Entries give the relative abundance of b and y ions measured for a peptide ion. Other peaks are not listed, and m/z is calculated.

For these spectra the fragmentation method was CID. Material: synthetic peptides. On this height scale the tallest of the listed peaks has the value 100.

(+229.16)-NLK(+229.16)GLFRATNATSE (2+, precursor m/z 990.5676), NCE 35
[814.555,100] b3
[917.041,58] b13++
[787.483,44] b10++
[644.419,33] b7++
[873.525,27] b12++
[823.001,25] b11++
[1166.580,18] y11
[730.461,16] b9++
[849.406,10] y8
[818.965,9] y13++
[871.577,9] b4
[1131.729,7] b6
[1523.838,7] y12
[679.937,6] b8++
[344.213,5] b1
[457.297,5] b2
[762.423,5] y12++
[1109.559,5] y10
[1573.958,4] b10
[1636.922,4] y13
[996.474,3] y9
[1287.830,3] b7
[1358.867,3] b8
[1459.915,3] b9
[622.268,2] y6
[693.305,2] y7
[1644.995,1] b11

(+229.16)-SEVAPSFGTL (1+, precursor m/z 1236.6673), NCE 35
[616.350,100] b4
[545.313,45] b3
[446.245,30] b2
[947.504,29] b7
[1105.573,29] b9
[1004.525,19] b8
[621.324,15] y6
[800.435,15] b6
[692.361,7] y7
[713.403,5] b5
[920.472,1] y9

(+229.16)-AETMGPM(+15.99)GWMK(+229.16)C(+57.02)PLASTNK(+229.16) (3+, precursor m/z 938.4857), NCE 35
[959.572,100] y7
[678.398,67] y4
[749.435,67] y5
[816.412,67] b6
[897.494,67] y11++
[1076.560,67] y15++
[376.276,33] y1
[430.250,33] b2
[531.298,33] b3
[662.338,33] b4
[719.360,33] b5
[1068.529,33] b15++
[1119.603,33] y8
[1192.604,33] y17++

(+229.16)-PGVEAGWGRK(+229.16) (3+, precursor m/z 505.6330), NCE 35
[452.272,100] y6++
[612.355,57] b4
[740.414,24] b6
[376.276,19] y1
[483.313,17] b3
[594.838,13] y9++
[570.312,11] b9++
[683.393,8] b5
[384.244,5] b2
[566.327,5] y8++
[516.793,4] y7++
[388.242,2] y4++
[832.499,2] y5
[926.493,2] b7
[295.203,1] y3++
[416.753,1] y5++
[589.398,1] y3
[903.536,1] y6
[983.515,1] b8
[1032.579,1] y7
[1131.647,1] y8

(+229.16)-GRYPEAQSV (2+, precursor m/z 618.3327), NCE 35
[559.793,100] b8++
[516.277,92] b7++
[416.729,90] b5++
[443.293,27] b2
[452.248,20] b6++
[1031.547,16] b7
[903.489,15] b6
[832.451,14] b5
[630.309,12] y6
[793.373,12] y7
[606.356,10] b3
[205.118,8] y2
[352.208,5] b4++
[287.192,4] b1
[333.177,2] y3
[404.214,2] y4
[533.257,2] y5
[949.474,2] y8
[1118.579,2] b8
[703.409,1] b4

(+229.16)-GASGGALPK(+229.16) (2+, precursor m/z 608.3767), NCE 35
[473.328,100] y2
[743.425,74] b7
[586.413,50] y3
[630.341,35] b6
[858.525,17] y7
[376.276,14] y1
[559.304,11] b5
[358.229,10] b2
[445.261,10] b3
[771.493,8] y6
[287.192,7] b1
[502.282,6] b4
[714.471,6] y5
[929.562,5] y8
[657.450,3] y4
[840.478,3] b8

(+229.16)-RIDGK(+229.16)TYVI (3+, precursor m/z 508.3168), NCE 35
[307.695,100] b3++
[455.284,34] y6++
[909.561,28] y6
[696.424,8] b8++
[646.890,7] b7++
[193.639,4] b1++
[614.382,3] b3
[386.271,2] b1
[565.358,2] b6++
[231.170,1] y2
[250.181,1] b2++

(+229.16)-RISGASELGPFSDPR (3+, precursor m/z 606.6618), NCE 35
[773.907,100] b13++
[272.172,61] y2
[175.119,2] y1
[465.764,2] b7++
[474.231,2] y4
[522.306,2] b8++
[552.770,2] y10++
[716.393,2] b12++
[586.387,1] b3
[588.288,1] y11++
[822.433,1] b14++